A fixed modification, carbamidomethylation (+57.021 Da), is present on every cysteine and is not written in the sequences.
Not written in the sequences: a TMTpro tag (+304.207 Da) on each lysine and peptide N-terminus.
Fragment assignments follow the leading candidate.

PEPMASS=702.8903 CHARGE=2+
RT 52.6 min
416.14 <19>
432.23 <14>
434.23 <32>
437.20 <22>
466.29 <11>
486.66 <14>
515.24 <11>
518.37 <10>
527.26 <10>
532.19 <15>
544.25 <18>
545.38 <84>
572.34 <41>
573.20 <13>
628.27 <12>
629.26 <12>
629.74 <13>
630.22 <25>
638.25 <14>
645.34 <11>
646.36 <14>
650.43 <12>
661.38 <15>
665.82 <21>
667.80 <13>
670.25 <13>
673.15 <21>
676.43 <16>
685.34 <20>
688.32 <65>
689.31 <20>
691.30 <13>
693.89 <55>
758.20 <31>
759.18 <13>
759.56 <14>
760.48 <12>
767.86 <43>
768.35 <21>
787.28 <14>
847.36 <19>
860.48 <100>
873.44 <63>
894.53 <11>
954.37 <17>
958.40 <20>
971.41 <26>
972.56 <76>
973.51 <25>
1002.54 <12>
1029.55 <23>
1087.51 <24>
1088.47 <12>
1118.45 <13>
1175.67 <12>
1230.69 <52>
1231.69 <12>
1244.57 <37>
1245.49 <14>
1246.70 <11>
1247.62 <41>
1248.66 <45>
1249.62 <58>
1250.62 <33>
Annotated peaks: y5 = 545.38 | y7 = 759.56 | y9 = 958.40 | y10 = 1029.55 | y10^2 = 515.24 | b3 = 518.37 | b4 = 646.36 | b6 = 860.48 | b8 = 1002.54 | b10 = 1230.69 | y5-H2O = 527.26 | b4-H2O = 628.27 | prec-H2O^2 = 693.89 | b10+i = 1231.69
Assignment: AAAQVDAAIDR
ID confidence: 0.98
Mods: only the fixed ones; Calculated mass: 1403.7693 Da; Matched intensity: 27%; Cleavages seen: 7 of 10; Stretches of unproven order: V5-D6, I9-D10

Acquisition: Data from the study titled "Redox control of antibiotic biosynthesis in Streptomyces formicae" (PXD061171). The sample originates from Streptomyces formicae. Experimental condition: material: whole-cell biomass; medium: SFM agar; time: 5 days growth. Digest: trypsin. Fragmentation was carried out by CID, with Orbitrap Eclipse as the instrument. Fragments were measured at unit resolution, so match them within 0.5 m/z.